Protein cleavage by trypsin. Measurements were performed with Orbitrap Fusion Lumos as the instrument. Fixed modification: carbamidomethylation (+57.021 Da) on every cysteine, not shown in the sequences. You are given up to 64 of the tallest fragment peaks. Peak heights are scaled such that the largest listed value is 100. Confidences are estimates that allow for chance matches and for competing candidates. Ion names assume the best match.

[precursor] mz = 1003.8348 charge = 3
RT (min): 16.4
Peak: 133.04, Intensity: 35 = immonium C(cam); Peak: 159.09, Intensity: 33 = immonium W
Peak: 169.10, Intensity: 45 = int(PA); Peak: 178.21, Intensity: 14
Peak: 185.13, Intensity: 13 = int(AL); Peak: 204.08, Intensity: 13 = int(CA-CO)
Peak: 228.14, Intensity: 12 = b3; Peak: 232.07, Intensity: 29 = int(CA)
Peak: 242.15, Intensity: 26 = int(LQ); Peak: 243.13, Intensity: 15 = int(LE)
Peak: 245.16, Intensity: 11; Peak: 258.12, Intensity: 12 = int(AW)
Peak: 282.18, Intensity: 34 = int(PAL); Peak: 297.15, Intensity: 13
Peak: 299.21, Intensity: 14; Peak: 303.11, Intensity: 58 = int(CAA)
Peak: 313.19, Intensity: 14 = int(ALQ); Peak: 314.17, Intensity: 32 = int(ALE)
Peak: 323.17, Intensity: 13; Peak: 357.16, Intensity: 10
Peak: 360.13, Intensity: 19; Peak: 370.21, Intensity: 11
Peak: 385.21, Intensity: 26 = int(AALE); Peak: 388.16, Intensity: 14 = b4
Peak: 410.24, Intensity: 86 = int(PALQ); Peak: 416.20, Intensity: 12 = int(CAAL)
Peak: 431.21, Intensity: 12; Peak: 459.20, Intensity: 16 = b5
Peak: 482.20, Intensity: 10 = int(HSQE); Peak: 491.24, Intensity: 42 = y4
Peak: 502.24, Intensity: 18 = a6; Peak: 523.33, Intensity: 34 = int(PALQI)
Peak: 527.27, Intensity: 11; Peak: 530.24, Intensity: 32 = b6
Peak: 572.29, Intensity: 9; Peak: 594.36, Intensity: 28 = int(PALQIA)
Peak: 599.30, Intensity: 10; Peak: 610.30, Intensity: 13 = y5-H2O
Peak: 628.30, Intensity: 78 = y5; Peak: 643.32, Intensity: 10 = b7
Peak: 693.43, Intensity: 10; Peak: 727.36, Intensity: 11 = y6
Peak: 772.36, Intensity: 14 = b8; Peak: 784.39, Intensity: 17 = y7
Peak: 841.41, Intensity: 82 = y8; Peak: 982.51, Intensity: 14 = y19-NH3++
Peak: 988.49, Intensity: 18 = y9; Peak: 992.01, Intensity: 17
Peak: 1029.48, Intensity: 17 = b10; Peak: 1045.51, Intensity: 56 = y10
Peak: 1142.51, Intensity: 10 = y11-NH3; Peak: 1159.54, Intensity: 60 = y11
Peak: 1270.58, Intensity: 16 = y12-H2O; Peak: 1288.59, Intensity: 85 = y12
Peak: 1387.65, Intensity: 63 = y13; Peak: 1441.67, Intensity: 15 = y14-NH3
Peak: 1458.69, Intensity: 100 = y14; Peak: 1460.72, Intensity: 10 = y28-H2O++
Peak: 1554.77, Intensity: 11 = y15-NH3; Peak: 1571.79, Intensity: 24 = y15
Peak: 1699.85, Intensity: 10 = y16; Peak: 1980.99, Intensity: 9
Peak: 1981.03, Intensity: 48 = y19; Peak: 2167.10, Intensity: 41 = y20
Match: AGVCAALEAWPALQIAVENGFGGVHSQEK
Certainty: 99%
Modified residues: only the fixed ones | Formula: C133H205N37O41S | Theoretical neutral mass: 3008.4814 Da | Error: +0.4 ppm | Bonds covered: 21 of 28 | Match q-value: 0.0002 | Precursor neutral mass: 3008.483 Da | Residues whose order the peaks leave open: A1-V3, P11-L13, S26-K29